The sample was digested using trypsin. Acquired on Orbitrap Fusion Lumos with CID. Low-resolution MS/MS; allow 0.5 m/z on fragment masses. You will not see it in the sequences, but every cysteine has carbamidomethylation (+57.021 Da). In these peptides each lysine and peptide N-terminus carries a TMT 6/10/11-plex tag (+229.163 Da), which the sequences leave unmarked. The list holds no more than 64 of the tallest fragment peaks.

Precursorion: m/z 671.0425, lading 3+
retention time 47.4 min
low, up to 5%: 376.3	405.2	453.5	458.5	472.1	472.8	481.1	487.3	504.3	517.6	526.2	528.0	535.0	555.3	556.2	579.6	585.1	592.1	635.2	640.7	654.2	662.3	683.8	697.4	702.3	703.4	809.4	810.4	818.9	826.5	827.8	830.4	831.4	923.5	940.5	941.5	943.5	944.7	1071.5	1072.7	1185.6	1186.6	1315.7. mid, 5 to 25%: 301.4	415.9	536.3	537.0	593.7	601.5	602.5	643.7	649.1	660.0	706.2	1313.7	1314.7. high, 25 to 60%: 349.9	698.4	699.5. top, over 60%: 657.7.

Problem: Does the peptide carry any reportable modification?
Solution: No, none.

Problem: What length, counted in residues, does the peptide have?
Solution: A total of 13 residues.

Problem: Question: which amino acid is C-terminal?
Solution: Lysine, written K.

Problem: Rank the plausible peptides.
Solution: STHFQLQNQPPQK
Estimated confidence: almost certain
Alternative assignments: none found

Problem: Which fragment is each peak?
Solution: 301.4 y3(2+), 349.9 y4(2+), 376.3 y1, 415.9 b5(2+), 504.3 y2, 536.3 b7(2+), 555.3 b3, 556.2 b3 iso1, 593.7 b8(2+), 601.5 y3, 649.1 b9-NH3(2+), 657.7 b9(2+), 698.4 y4, 699.5 y4 iso1, 702.3 b4, 703.4 b4 iso1, 706.2 b10(2+), 826.5 y5, 830.4 b5, 940.5 y6, 943.5 b6, 1071.5 b7, 1185.6 b8, 1313.7 b9

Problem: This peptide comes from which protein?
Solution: Retinoic acid-induced protein 3 (GPRC5A, Q8NFJ5), residues 321 to 333.

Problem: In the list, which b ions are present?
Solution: b3, b4, b5, b6, b7, b8, b9 and b10.

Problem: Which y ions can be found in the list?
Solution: y1, y2, y3, y4, y5 and y6.

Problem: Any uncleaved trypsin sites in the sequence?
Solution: None present.